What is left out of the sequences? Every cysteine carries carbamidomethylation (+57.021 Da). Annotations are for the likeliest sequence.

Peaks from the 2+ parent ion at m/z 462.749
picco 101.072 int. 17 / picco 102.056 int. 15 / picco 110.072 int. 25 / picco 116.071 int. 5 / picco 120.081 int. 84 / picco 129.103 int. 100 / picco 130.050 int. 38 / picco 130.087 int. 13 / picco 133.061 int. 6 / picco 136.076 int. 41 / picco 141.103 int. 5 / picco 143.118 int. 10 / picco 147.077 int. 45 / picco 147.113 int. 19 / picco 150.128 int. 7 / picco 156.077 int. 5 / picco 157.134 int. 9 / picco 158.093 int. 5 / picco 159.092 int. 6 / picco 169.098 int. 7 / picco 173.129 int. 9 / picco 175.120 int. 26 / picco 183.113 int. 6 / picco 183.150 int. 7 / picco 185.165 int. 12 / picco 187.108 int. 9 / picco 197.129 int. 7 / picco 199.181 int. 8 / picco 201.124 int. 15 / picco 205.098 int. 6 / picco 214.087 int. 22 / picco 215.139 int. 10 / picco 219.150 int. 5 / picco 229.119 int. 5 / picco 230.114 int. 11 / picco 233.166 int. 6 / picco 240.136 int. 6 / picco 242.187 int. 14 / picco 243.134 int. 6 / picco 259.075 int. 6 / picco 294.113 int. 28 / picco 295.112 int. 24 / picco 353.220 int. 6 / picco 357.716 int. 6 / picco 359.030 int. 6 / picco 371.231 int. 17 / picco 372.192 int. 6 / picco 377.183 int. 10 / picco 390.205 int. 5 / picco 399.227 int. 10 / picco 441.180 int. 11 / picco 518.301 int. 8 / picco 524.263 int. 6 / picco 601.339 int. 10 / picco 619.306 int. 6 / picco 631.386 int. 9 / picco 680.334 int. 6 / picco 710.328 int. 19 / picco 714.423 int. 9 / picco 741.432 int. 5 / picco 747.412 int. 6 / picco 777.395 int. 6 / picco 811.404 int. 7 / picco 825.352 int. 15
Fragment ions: 147.08 (y1); 294.11 (y2); 441.18 (y3); 811.40 (y6); 242.19 (b2); 371.23 (b3); 631.39 (b5); 130.05 (y1-NH3); 230.11 (y2-CH4SO); 377.18 (y3-CH4SO); 619.31 (y5-CH4SO); 353.22 (b3-H2O); 714.42 (b6-CH4SO); 372.19 (internal-EIF-H2O); 390.21 (internal-EIF); 518.30 (internal-KEIF); 101.07 (immonium Q); 102.06 (immonium E); 120.08 (immonium F)
Top candidate: LKEIFM[Oxidation]Q (secure, 99%)
Modified residues: oxidation on M6 | Chemical formula: C42H69N9O12S | Calculated monoisotopic mass: 923.4786 Da | Explained intensity: 39% | Cleavages seen: 6 of 6 | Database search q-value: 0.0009 | Protein: Myosin-10 (MYH10, P35580) | Protein positions: 1851-1857 | Order not shown by the fragments: none

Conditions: Species sampled: Homo sapiens. Sample details: strain: SK-MEL-103; material: cells; treatment: bait: FLAG-S-NRAS Q61R; extract: tandem affinity purification (anti-FLAG then S-protein). Peptides were produced with trypsin as the protease. Setup: Q Exactive, HCD.